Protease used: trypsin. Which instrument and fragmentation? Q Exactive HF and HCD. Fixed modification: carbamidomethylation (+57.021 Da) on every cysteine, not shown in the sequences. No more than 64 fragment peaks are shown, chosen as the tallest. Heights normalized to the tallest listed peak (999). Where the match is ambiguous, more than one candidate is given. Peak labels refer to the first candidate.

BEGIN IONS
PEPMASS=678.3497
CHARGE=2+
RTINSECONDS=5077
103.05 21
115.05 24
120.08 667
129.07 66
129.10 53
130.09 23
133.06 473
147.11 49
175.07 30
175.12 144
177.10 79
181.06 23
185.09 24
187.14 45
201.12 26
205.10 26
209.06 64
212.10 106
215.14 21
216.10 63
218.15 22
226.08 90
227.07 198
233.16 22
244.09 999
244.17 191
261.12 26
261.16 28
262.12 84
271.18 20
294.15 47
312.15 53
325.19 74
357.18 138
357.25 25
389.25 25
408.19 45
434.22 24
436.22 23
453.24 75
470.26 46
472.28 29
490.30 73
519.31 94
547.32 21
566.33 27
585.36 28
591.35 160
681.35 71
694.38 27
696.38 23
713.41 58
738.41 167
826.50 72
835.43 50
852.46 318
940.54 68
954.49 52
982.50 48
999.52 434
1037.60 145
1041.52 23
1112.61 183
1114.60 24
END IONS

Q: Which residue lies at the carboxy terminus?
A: It is arginine (R).

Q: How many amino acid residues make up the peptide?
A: Residue count: 11.

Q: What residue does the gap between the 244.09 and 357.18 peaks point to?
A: The two peaks differ by 113.09; this matches leucine or isoleucine (L/I), residue mass 113.08.

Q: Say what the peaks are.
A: y1 +R 175.12, y3 +TL 389.25, y4 +T 490.30, y5 +T 591.35, y6 +F 738.41, y7 +N 852.46, y8 +F 999.52, y9 +I 1112.61, b2 +DQ 244.09, b3 +I 357.18, y2-NH3 271.18, y7-NH3 835.43, y8-NH3 982.50, b2-H2O 226.08, b2-NH3 227.07, a2 216.10, internal TL-CO 187.14, internal TL 215.14, internal IF-CO 233.16, internal IF 261.16, internal FN 262.12, imm F 120.08

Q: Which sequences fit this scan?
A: DQIFNFTTTLR
P(correct): 0.99

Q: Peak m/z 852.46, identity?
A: The m/z 852.46 peak is y7, meaning the last 7 residues (NFTTTLR), charge 1+.

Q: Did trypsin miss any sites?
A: None were missed.

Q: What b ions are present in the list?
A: b2 and b3.